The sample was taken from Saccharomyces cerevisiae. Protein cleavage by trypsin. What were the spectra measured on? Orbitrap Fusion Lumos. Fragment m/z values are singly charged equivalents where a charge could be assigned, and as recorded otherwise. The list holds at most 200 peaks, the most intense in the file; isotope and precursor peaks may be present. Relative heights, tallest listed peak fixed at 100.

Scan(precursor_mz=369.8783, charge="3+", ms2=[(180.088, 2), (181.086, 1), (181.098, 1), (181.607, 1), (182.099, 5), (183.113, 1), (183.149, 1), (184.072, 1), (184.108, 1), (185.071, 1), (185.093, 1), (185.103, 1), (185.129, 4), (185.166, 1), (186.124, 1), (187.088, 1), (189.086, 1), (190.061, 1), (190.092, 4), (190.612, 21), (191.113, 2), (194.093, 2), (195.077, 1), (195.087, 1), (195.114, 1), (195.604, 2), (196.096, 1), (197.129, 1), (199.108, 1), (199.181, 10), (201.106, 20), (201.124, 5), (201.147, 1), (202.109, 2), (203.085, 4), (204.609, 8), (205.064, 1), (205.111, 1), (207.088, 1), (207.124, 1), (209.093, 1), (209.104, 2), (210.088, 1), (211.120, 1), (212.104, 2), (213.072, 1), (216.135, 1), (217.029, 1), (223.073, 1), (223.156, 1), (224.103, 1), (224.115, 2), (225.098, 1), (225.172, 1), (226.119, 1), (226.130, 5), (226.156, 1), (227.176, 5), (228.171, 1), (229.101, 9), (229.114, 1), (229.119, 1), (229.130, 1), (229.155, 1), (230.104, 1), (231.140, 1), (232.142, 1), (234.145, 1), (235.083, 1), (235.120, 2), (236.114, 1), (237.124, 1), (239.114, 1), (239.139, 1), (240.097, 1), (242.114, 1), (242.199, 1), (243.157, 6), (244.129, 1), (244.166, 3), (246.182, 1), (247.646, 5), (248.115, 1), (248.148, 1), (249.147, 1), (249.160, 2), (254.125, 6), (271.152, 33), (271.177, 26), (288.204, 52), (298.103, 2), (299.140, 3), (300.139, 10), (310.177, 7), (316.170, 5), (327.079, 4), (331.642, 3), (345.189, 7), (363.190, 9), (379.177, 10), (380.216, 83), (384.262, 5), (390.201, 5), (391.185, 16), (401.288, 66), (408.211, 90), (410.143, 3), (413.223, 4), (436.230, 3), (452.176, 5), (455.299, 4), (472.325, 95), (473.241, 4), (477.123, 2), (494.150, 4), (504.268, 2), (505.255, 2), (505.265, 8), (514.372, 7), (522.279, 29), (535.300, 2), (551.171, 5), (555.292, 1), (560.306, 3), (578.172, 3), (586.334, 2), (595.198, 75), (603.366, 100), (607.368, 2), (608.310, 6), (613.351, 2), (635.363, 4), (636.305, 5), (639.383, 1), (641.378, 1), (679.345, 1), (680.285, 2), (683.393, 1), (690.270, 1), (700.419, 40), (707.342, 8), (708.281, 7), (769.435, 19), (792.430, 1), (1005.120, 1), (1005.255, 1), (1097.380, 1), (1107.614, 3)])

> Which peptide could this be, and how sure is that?
RNHPMAIIR [99%]

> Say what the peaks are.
{"185.13": "int. AI", "195.60": "b(3)-H2O²⁺", "196.10": "b(3)-NH3²⁺", "199.18": "int. II-CO", "201.11": "int. PM-CO", "201.15": "y(3)²⁺", "202.11": "int. PM-CO+i", "203.09": "int. MA", "204.61": "b(3)²⁺", "205.11": "b(3)²⁺+i", "207.12": "int. HP-CO", "227.18": "int. II", "229.10": "int. PM", "234.15": "y(6)³⁺", "235.12": "int. HP", "243.16": "a(2)", "244.13": "b(4)-H2O²⁺", "254.13": "b(2)-NH3", "271.15": "b(2)", "271.18": "y(2)-NH3", "288.20": "y(2)", "300.14": "int. PMA", "316.17": "int. MAI", "380.22": "a(3)", "384.26": "y(3)-NH3", "390.20": "b(3)-H2O", "391.19": "b(3)-NH3", "401.29": "y(3)", "408.21": "b(3)", "413.22": "int. PMAI", "455.30": "y(4)-NH3", "472.33": "y(4)", "505.27": "b(4)", "586.33": "y(5)-NH3", "603.37": "y(5)", "608.31": "a(5)", "636.31": "b(5)", "679.35": "a(6)", "683.39": "y(6)-NH3", "700.42": "y(6)", "707.34": "b(6)"}